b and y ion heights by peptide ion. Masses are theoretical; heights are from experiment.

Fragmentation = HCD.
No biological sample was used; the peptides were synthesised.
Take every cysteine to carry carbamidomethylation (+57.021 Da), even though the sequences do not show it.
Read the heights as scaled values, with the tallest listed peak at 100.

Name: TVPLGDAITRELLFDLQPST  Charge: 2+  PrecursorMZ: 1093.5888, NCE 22
201.123 2 b(2)
207.098 3 y(2)
298.176 1 b(3)
304.150 100 y(3)
411.260 1 b(4)
432.209 15 y(4)
468.282 1 b(5)
545.293 3 y(5)
583.309 1 b(6)
633.856 1 b(12) 2+
654.346 1 b(7)
660.320 14 y(6)
690.398 2 b(13) 2+
763.932 5 b(14) 2+
767.430 2 b(8)
807.388 13 y(7)
821.446 10 b(15) 2+
868.477 2 b(9)
877.988 8 b(16) 2+
888.462 1 y(16) 2+
920.472 8 y(8)
942.017 30 b(17) 2+
990.544 3 b(18) 2+
993.531 30 y(18) 2+
1024.579 2 b(10)
1033.556 1 y(9)
1034.060 3 b(19) 2+
1153.621 2 b(11)
1162.599 1 y(10)
1266.705 12 b(12)
1318.700 1 y(11)
1379.789 16 b(13)
1419.748 2 y(12)
1526.858 19 b(14)
1532.832 1 y(13)
1603.869 1 y(14)
1641.885 3 b(15)
1754.969 6 b(16)
1775.917 1 y(16)
1883.027 15 b(17)

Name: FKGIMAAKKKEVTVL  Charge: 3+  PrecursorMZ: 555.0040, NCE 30
132.102 30 y(1)
231.170 18 y(2)
276.171 27 b(2)
333.192 2 b(3)
609.368 8 y(11) 2+
648.354 3 b(6)
666.397 13 b(12) 2+
694.421 100 y(13) 2+
716.921 27 b(13) 2+
758.468 25 y(14) 2+
766.455 23 b(14) 2+
1086.688 4 y(10)

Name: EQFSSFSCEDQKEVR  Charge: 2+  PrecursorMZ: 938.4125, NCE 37
175.119 37 y(1)
258.108 82 b(2)
274.187 58 y(2)
403.230 23 y(3)
405.177 15 b(3)
531.325 24 y(4)
575.761 10 y(9) 2+
649.296 7 y(10) 2+
659.383 80 y(5)
692.812 4 y(11) 2+
736.328 6 y(12) 2+
774.410 39 y(6)
809.862 8 y(13) 2+
903.453 33 y(7)
1063.484 53 y(8)
1150.516 100 y(9)
1297.584 45 y(10)
1384.616 37 y(11)
1471.648 33 y(12)
1618.717 12 y(13)

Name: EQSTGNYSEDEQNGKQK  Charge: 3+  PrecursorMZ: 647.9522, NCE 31
147.113 10 y(1)
258.108 21 b(2)
275.171 8 y(2)
345.140 5 b(3)
460.288 14 y(4)
473.733 7 y(8) 2+
574.331 10 y(5)
581.770 39 y(10) 2+
663.302 41 y(11) 2+
720.323 29 y(12) 2+
748.834 100 y(13) 2+
799.358 38 y(14) 2+
831.432 9 y(7)
842.874 96 y(15) 2+
946.459 21 y(8)
1075.501 11 y(9)
1162.533 21 y(10)

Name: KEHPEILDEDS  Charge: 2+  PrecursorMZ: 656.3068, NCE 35
106.050 44 y(1)
221.077 67 y(2)
258.145 19 b(2)
311.153 19 b(5) 2+
350.119 5 y(3)
367.695 19 b(6) 2+
395.204 100 b(3)
424.237 11 b(7) 2+
465.146 5 y(4)
481.751 35 b(8) 2+
492.257 3 b(4)
546.272 4 b(9) 2+
578.230 3 y(5)
603.786 9 b(10) 2+
621.299 36 b(5)
734.383 57 b(6)
847.467 30 b(7)
917.410 6 y(8)
962.494 32 b(8)
1054.469 2 y(9)
1091.537 15 b(9)
1206.564 5 b(10)

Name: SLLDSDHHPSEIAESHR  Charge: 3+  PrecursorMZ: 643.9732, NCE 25
175.119 5 y(1)
201.123 40 b(2)
314.207 8 b(3)
356.690 2 y(6) 2+
399.210 5 y(3)
429.234 3 b(4)
501.736 2 b(9) 2+
513.254 31 y(9) 2+
528.253 8 y(4)
545.252 5 b(10) 2+
581.784 5 y(10) 2+
599.290 13 y(5)
609.773 14 b(11) 2+
631.293 2 b(6)
650.313 15 y(11) 2+
666.315 10 b(12) 2+
701.833 7 b(13) 2+
707.827 4 y(12) 2+
712.374 7 y(6)
751.343 16 y(13) 2+
766.355 2 b(14) 2+
768.352 2 b(7)
808.856 60 y(14) 2+
809.871 25 b(15) 2+
841.416 4 y(7)
865.398 100 y(15) 2+
878.400 4 b(16) 2+
905.411 13 b(8)
1025.501 12 y(9)
1162.560 2 y(10)

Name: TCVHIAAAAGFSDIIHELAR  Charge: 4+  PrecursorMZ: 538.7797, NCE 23
175.119 1 y(1)
262.086 6 b(2)
306.152 4 b(5) 2+
313.174 3 y(5) 2+
341.671 14 b(6) 2+
359.240 1 y(3)
369.716 3 y(6) 2+
377.189 19 b(7) 2+
400.884 8 y(10) 3+
412.708 24 b(8) 2+
419.891 1 y(11) 3+
426.259 5 y(7) 2+
443.570 13 y(12) 3+
448.226 10 b(9) 2+
467.249 3 y(13) 3+
476.737 6 b(10) 2+
483.772 8 y(8) 2+
488.283 4 y(4)
490.928 1 y(14) 3+
498.213 4 b(4)
527.288 36 y(9) 2+
597.988 1 y(17) 3+
600.822 27 y(10) 2+
625.342 13 y(5)
629.333 100 y(11) 2+
631.011 15 y(18) 3+
664.852 49 y(12) 2+
684.355 8 y(19) 3+
700.370 18 y(13) 2+
735.889 15 y(14) 2+
738.426 7 y(6)
753.371 16 b(7)
771.407 7 y(15) 2+
824.408 24 b(8)
851.510 1 y(7)
895.445 6 b(9)
952.467 5 b(10)
1053.569 1 y(9)

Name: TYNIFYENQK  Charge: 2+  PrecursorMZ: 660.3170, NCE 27
147.113 3 y(1)
265.118 49 b(2)
275.171 4 y(2)
379.161 63 b(3)
389.214 16 y(3)
414.698 1 y(6) 2+
471.240 1 y(7) 2+
492.245 14 b(4)
518.257 16 y(4)
528.261 1 y(8) 2+
609.793 2 y(9) 2+
639.314 3 b(5)
681.320 44 y(5)
802.377 1 b(6)
828.389 100 y(6)
931.420 1 b(7)
941.473 25 y(7)
1045.463 1 b(8)
1055.516 58 y(8)
1173.521 1 b(9)
1218.579 1 y(9)

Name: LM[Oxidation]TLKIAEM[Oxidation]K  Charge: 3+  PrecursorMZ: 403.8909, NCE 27
147.113 8 y(1)
247.618 3 y(4) 2+
261.127 23 b(2)
294.148 31 y(2)
302.180 3 b(5) 2+
304.160 10 y(5) 2+
358.722 3 b(6) 2+
362.174 28 b(3)
368.207 24 y(6) 2+
394.241 1 b(7) 2+
423.191 13 y(3)
424.749 12 y(7) 2+
458.762 1 b(8) 2+
475.273 84 y(8) 2+
494.228 75 y(4)
548.791 100 y(9) 2+
603.353 8 b(5)
607.312 42 y(5)
735.407 28 y(6)
848.491 8 y(7)